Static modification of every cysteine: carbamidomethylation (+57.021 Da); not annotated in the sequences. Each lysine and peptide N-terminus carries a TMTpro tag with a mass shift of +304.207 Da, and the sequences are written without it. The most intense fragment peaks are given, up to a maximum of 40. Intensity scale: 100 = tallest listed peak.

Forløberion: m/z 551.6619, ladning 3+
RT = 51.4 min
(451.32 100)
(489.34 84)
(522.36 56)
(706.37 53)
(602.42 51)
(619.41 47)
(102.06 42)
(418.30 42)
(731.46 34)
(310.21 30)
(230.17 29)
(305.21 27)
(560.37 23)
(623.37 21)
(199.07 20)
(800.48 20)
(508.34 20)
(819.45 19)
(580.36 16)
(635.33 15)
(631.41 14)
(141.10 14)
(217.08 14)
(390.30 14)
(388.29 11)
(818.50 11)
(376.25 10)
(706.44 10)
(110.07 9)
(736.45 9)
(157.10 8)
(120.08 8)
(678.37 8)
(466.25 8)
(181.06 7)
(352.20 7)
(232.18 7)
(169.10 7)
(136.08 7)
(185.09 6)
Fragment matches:
m/z 451.32: y1+ +K
m/z 522.36: y2+ +A
m/z 619.41: y3+ +P
m/z 310.21: y3++
m/z 706.44: y4+ +S
m/z 418.30: b1+ +I
m/z 489.34: b2+ +A
m/z 602.42: b3+ +L
m/z 731.46: b4+ +E
m/z 818.50: b5+ +S
m/z 800.48: b5-H2O+
m/z 390.30: a1+
m/z 141.10: internal-PA-CO
m/z 157.10: internal-SP-CO
m/z 169.10: internal-PA
m/z 185.09: internal-SP
m/z 199.07: internal-ES-H2O
m/z 217.08: internal-ES
m/z 102.06: Imm-E
m/z 305.21: whole tag
Potential peptides:
#1 IALESESPAK	0.99
Modified residues: only the fixed ones | Calculated mass: 1651.9642 Da | Error: -0.2 ppm | Matched intensity: 68% | Backbone bonds with an ion: 9 of 9 | Order not fixed by the main ion series: none

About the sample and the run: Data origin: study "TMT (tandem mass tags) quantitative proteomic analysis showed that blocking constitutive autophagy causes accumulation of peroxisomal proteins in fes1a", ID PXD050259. Sample: Arabidopsis thaliana. Sample details: material: seedlings; medium: MS solid medium. Digest: trypsin. The instrument in this experiment was Q Exactive HF; ions were fragmented by HCD.